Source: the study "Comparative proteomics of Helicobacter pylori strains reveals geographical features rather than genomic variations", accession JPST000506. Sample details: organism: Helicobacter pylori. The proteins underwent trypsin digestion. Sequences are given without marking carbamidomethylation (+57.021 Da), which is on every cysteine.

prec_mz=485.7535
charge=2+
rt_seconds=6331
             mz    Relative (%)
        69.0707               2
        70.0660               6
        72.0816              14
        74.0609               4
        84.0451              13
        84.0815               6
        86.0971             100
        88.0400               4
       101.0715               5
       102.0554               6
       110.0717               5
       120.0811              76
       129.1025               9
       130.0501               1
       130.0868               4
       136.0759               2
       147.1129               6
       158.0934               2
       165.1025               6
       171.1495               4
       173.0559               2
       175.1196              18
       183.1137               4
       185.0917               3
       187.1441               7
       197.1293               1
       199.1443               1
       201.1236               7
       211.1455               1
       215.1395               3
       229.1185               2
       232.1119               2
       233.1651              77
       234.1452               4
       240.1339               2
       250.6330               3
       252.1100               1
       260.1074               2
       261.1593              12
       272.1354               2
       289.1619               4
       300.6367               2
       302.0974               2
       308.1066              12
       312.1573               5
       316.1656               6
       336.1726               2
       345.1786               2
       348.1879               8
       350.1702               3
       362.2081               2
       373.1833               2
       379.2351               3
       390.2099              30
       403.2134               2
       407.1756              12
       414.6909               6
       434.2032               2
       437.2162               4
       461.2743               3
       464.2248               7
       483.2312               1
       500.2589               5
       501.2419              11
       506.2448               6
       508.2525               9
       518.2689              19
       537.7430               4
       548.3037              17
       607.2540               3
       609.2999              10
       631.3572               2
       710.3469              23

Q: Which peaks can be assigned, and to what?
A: y1+ +R (175.1196); y3+ +FD (437.2162); y4+ +A (508.2525); y5+ +T (609.2999); y6+ +T (710.3469); b2+ +FI (261.1593); b3+ +T (362.2081); y1-NH3+ (158.0934); y2-H2O+ (272.1354); y7-H2O++ (403.2134); a2+ (233.1651); int IT-CO (187.1441); int IT-H2O (197.1293); int IT (215.1395); imm. T (74.0609); imm. L/I (86.0971); imm. D (88.0400); imm. F (120.0811)

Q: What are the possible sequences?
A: FITTAFDR (prob. 0.98)

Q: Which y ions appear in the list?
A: y1, y3, y4, y5 and y6.

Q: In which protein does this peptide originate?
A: Branched-chain-amino-acid aminotransferase (ilvE, Q9ZJF1, Helicobacter pylori), residues 170 to 177.